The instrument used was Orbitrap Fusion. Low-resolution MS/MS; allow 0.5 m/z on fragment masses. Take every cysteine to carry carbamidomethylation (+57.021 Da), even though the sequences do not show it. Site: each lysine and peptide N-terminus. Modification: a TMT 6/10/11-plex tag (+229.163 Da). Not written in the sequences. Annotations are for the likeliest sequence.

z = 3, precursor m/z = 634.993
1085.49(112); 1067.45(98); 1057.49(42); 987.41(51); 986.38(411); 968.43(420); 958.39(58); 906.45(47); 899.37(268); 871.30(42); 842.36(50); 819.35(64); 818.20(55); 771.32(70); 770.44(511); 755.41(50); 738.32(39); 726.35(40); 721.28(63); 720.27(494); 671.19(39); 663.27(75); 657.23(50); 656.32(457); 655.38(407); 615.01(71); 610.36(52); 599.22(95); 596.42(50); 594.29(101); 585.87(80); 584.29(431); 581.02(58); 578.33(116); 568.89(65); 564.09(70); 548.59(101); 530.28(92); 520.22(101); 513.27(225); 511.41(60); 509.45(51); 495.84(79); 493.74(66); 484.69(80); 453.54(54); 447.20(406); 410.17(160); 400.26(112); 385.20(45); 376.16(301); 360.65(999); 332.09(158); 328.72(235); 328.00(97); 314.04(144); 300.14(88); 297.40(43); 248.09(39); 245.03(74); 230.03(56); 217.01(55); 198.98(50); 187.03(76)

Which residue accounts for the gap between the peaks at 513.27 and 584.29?
A residue mass of 71.04, that of alanine (A), matches the observed gap of 71.02.

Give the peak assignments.
332.09 y4-H3PO4²⁺, 360.65 y5-H3PO4²⁺, 376.16 y1, 400.26 b2, 410.17 y6-H3PO4²⁺ or y5²⁺, 447.20 y2, 484.69 b8-H2O²⁺, 513.27 b3, 584.29 b4, 594.29 y3, 655.38 b5 or b11²⁺, 663.27 y4-H3PO4, 720.27 y5-H3PO4, 721.28 y5-H3PO4 13C, 770.44 b6, 771.32 b6 13C, 818.20 y5, 819.35 y6-H3PO4, 899.37 b7, 906.45 y7-H3PO4, 968.43 b8-H2O, 986.38 b8, 987.41 b8 13C, 1067.45 b9-H2O, 1085.49 b9

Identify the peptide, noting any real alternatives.
1. GILAADESVGS[Phospho]M[Oxidation]AK (very strong, 99%)